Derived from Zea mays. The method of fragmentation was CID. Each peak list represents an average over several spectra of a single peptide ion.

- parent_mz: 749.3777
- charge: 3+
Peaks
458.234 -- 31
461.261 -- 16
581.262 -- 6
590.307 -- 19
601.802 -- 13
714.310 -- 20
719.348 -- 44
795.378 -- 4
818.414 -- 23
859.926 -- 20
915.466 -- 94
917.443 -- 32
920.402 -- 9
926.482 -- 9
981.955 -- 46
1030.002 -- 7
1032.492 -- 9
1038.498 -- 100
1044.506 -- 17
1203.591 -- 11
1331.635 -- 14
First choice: AVLEDLREFEEPVEEGSGIK
Probability correct: 99%
Other contenders: -
Mods: none; Monoisotopic mass: 2245.1114 Da; Explained intensity: 88%; Bonds covered: 11 of 19
What each peak is:
- y9 2+, 458.234
- y5, 461.261
- y6, 590.307
- b10 2+, 601.802
- y7, 719.348
- y8, 818.414
- y15 2+, 859.926
- y9, 915.466
- y16 2+, 917.443
- b8, 926.482
- y17 2+, 981.955
- y18 2+, 1038.498
- y10, 1044.506
- b11, 1331.635